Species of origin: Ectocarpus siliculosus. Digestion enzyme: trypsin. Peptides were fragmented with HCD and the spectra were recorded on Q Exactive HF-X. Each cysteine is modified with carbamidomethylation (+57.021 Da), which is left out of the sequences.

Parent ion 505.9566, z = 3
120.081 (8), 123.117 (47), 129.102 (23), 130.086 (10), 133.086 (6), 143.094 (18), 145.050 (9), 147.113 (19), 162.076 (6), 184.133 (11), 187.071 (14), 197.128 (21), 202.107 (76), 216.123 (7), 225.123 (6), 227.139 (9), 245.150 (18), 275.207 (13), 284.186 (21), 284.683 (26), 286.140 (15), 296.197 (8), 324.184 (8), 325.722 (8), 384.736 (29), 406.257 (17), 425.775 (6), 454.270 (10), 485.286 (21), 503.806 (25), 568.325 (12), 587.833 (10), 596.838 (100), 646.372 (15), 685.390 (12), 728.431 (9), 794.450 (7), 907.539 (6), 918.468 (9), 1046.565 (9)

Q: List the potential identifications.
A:
1. [Gln->pyro-Glu]-QLVGEVISRFEKK, confident, 99%

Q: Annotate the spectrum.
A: 596.838 y10^2+, 503.806 y8^2+, 129.102 y1-18, 197.128 a2, 147.113 y1, 646.372 y11^2+, 286.140 internal VGE, 187.071 internal GE, 275.207 y2, 568.325 y9^2+, 454.270 y7^2+, 130.086 y1-17, 587.833 y10-18^2+, 296.197 a3, 120.081 immonium F, 794.450 y6, 907.539 y7, 225.123 b2